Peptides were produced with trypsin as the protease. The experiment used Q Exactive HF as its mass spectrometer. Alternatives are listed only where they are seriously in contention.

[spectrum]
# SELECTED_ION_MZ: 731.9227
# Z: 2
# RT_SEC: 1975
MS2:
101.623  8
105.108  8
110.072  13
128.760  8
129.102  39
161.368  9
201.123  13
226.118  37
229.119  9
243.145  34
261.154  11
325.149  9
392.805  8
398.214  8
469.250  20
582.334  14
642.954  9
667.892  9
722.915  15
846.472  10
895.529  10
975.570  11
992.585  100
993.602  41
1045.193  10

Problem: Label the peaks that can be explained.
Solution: 110.072 is imm H | 129.102 is y1-H2O | 201.123 is a2 | 229.119 is b2 | 243.145 is y2-H2O | 261.154 is y2 | 325.149 is b3-H2O | 398.214 is y3 | 469.250 is y4 | 582.334 is y5 | 722.915 is precursor-H2O++ | 895.529 is y8 | 975.570 is y9-NH3 | 992.585 is y9

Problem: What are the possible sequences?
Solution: EVNKPTLVIAHNK (very high)

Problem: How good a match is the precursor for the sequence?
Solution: The expected m/z is 731.9225, making the error +0.3 ppm.